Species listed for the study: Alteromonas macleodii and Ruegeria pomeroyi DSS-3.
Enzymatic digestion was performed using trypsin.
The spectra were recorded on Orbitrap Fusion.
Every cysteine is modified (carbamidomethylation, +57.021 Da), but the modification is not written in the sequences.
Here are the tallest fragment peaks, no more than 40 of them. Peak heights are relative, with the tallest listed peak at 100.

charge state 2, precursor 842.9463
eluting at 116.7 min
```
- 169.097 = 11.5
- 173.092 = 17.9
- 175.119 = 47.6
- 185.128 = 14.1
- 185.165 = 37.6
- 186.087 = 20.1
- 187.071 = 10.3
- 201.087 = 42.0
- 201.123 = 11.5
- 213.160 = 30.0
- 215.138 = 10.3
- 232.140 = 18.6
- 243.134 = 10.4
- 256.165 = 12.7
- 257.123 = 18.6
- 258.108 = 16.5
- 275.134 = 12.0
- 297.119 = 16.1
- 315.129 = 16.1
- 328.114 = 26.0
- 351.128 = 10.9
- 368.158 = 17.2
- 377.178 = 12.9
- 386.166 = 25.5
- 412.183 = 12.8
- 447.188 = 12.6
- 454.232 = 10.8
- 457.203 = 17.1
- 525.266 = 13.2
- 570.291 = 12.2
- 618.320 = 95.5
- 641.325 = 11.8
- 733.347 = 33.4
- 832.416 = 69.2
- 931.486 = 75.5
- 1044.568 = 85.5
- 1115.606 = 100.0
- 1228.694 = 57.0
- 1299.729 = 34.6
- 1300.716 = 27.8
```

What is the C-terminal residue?
Arginine, symbol R.

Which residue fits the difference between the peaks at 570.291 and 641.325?
They sit 71.034 apart, and that matches alanine (A) (residue mass 71.037).

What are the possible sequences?
AEGQALALVVDGALSDR (very high)

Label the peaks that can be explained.
175.12 (y1) | 377.18 (y3) | 618.32 (y6) | 733.35 (y7) | 832.42 (y8) | 931.49 (y9) | 1044.57 (y10) | 1115.61 (y11) | 1228.69 (y12) | 1299.73 (y13) | 201.09 (b2) | 258.11 (b3) | 386.17 (b4) | 457.20 (b5) | 570.29 (b6) | 641.33 (b7) | 368.16 (b4-H2O) | 173.09 (a2) | 185.13 (int(AL)) | 185.17 (int(LV-CO)) | 186.09 (int(GQ)) | 187.07 (int(EG)) | 201.12 (int(LS)) | 213.16 (int(LV)) | 256.17 (int(ALA)) | 257.12 (int(GQA)) | 297.12 (int(EGQ-H2O)) | 315.13 (int(EGQ))

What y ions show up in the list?
y1, y3, y6, y7, y8, y9, y10, y11, y12 and y13.